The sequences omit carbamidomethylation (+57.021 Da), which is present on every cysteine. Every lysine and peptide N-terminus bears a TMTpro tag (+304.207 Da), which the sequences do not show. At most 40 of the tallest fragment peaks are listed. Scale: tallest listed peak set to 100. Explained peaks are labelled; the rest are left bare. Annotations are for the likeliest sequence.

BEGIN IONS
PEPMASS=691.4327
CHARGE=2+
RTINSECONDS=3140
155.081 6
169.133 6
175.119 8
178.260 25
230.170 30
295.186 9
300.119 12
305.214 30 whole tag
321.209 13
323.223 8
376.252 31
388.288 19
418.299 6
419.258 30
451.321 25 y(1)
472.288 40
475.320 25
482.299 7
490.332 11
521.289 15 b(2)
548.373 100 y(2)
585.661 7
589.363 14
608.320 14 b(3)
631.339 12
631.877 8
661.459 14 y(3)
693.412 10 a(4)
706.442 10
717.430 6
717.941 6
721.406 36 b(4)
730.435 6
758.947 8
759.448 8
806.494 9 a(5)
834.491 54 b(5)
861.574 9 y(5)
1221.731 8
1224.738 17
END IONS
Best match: TDSLLPK, probability 99%
PTMs: only the fixed ones | Elemental formula: C50[13C]14H110N10[15N]4O18 | Precursor error: +2.5 ppm | Matched intensity: 44% | Taxon: Mus musculus | Measured neutral mass: 1380.851 Da | Order not fixed by the main ion series: T1-D2

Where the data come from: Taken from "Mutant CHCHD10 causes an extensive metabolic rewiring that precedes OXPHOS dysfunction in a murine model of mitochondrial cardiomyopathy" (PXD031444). The sample comes from Mus musculus. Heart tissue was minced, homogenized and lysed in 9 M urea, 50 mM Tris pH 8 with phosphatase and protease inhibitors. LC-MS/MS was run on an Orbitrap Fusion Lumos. Recorded for this sample: material: heart. Digested with trypsin. Run on Orbitrap Fusion Lumos, fragmented with HCD.